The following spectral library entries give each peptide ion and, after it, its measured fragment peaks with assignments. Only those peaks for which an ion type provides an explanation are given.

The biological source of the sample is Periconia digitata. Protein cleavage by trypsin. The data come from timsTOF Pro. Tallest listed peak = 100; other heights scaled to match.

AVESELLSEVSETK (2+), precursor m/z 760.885
300.149	6	b3
377.195	6	y3
387.184	7	b4
464.229	24	y4
488.230	6	a5
498.215	16	b5-H2O
516.225	14	b5
563.299	11	y5
601.317	9	a6
611.303	13	y11 2+
629.307	42	b6
692.343	27	y6
724.383	8	b7-H2O
742.390	26	b7
779.372	94	y7
829.433	10	b8
874.446	5	y8-H2O
892.457	100	y8
958.459	8	b9
1005.541	61	y9
1057.529	7	b10
1134.581	22	y10
1221.616	37	y11
1332.639	5	y12-H2O
1350.659	41	y12
Confidence: 99%

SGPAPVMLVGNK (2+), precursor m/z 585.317
285.152	3	a4
295.136	1	b4-H2O
313.146	4	b4
318.171	3	y3
328.164	1	internal PVM
417.238	2	y4
464.761	1	y9 2+
509.262	2	b6
513.282	15	y10 2+
530.327	2	y5
576.311	2	p-H2O 2+
597.339	1	internal PVMLVG
640.309	2	b7
661.365	10	y6
760.433	8	y7
852.458	4	b9
857.486	100	y8
928.515	12	y9
1025.579	3	y10
Confidence: 99%

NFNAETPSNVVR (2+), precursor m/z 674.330
234.119	5	a2
262.115	5	b2
376.158	9	b3
447.192	12	b4
535.266	3	y10-NH3 2+
574.329	2	y5
576.237	21	b5
608.795	3	y11-NH3 2+
617.311	3	y11 2+
659.277	7	b6-H2O
660.264	2	b6-NH3
665.820	22	p-NH3 2+
671.378	100	y6
677.292	12	b6
772.426	81	y7
901.470	71	y8
972.505	57	y9
1068.538	5	y10-H2O
1086.552	52	y10
Confidence: 99%